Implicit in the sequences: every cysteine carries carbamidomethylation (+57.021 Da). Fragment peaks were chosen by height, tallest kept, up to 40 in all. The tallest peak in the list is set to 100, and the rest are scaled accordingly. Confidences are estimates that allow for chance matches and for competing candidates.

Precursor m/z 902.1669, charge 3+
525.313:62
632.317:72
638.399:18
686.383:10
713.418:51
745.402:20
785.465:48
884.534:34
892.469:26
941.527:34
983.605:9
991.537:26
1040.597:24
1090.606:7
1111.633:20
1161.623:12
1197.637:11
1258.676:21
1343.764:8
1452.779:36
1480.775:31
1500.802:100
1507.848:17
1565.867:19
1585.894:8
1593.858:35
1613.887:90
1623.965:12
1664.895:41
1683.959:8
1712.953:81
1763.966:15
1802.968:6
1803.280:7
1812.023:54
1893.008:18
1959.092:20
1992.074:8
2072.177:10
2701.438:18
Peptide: FGLAHLM[+15.9949]ALGLGPWLAVEVPDLIQK (90%)
Modified residues: oxidation on M7 | Elemental formula: C128H202N30O32S | Matched intensity: 31%
Identified fragments: 713.418 y6, 941.527 y8, 1040.597 y9, 1111.633 y10, 1507.848 y13, 1197.637 b12, 1480.775 b14, 1593.858 b15, 1664.895 b16, 1763.966 b17, 1893.008 b18, 1992.074 b19, 1452.779 a14, 1565.867 a15

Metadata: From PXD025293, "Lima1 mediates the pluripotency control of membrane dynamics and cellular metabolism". This sample is of Mus musculus origin. Sample details: treatment: proximity-dependent biotinylation of Lima1 interactors; extract: anti-biotin antibody enrichment of biotinylated peptides. Digestion enzyme: trypsin. MS/MS acquired on timsTOF Pro. Processing: isotope clusters collapsed and converted to charge 1; other peaks left as measured.